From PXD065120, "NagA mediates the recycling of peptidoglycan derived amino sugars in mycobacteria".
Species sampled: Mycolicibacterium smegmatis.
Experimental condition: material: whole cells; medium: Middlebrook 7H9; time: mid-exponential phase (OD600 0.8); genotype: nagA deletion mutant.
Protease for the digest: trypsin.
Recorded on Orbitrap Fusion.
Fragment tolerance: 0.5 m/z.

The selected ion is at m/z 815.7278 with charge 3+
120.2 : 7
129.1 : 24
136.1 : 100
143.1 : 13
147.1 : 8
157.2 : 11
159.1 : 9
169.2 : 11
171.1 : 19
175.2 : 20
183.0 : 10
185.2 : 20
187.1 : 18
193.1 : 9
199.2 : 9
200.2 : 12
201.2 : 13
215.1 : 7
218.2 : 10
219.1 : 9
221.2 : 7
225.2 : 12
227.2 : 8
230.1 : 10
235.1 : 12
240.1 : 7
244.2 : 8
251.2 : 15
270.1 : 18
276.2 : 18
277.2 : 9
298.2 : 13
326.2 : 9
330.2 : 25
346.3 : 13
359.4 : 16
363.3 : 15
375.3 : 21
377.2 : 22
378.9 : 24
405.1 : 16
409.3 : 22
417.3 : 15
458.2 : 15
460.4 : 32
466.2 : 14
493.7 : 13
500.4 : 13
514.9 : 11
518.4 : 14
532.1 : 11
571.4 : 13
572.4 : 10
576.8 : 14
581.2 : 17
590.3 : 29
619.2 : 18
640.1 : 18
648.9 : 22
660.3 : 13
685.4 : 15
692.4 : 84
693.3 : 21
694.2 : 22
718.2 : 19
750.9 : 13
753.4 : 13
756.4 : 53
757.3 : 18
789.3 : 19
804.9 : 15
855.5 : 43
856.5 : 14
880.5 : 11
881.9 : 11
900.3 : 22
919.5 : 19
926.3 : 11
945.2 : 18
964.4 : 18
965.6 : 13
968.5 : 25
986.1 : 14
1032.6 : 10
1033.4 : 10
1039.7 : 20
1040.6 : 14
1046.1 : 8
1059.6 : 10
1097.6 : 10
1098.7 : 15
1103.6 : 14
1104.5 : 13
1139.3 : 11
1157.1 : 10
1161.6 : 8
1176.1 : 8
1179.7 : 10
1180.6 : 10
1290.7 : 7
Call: DRDIAM[Oxidation]VFQSYALYPHM[Oxidation]TVR
P(correct): 0.99
Could also be: none found
Mods: oxidation on M6 and oxidation on M17
Calculated mass: 2444.1617 Da
Share of listed intensity explained: 31%
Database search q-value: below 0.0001
Species: Mycolicibacterium smegmatis
Stretches of unproven order: D1-I4, M6-V7, F8-S10, H16-M17, T18-V19
Ion assignments: 120.2 immonium F, 136.1 immonium Y, 157.2 y1-H2O, 175.2 y1, 244.2 a2, 330.2 y5²⁺, 375.3 y3, 378.9 y6²⁺, 409.3 b7²⁺, 460.4 y7²⁺, 500.4 b4, 571.4 b5, 590.3 b10²⁺, 756.4 y6, 757.3 y6 M+1, 855.5 y14-H2O²⁺, 919.5 y7, 1032.6 y8, 1103.6 y9, 1104.5 y9 M+1, 1161.6 b10-H2O, 1179.7 b10